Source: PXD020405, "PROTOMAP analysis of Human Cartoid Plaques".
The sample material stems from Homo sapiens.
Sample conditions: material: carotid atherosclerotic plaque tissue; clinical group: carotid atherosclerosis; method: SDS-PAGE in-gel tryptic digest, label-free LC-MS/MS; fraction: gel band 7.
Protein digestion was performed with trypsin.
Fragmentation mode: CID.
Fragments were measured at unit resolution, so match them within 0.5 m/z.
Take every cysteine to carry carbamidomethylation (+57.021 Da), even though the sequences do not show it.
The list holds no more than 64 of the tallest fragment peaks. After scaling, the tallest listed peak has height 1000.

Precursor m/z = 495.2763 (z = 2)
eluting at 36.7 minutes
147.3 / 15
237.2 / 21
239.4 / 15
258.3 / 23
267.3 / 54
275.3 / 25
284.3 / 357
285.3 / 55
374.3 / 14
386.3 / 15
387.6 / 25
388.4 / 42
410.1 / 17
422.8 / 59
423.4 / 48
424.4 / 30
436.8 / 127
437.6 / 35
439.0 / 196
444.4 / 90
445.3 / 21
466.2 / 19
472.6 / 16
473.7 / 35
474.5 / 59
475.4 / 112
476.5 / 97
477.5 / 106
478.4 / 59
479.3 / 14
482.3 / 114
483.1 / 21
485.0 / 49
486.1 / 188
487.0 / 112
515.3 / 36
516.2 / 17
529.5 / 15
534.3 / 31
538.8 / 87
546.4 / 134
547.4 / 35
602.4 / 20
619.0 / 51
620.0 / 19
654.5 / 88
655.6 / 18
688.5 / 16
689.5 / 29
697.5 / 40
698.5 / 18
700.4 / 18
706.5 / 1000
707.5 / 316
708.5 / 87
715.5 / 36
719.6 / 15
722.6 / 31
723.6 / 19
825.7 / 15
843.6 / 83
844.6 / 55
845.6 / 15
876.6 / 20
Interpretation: LCISQIQK
Posterior probability: 50%
Other possibilities: LCLSQLQK (50%)
Leucine and isoleucine cannot be told apart here.
Peak annotations (top candidate):
- y2, 275.3
- y3, 388.4
- y7, 876.6
- y7 2+, 439.0
- b6, 715.5
- b7, 843.6
- y2-NH3, 258.3
- b6-H2O, 697.5
- precursor-H2O 2+, 486.1
- b7 iso1, 844.6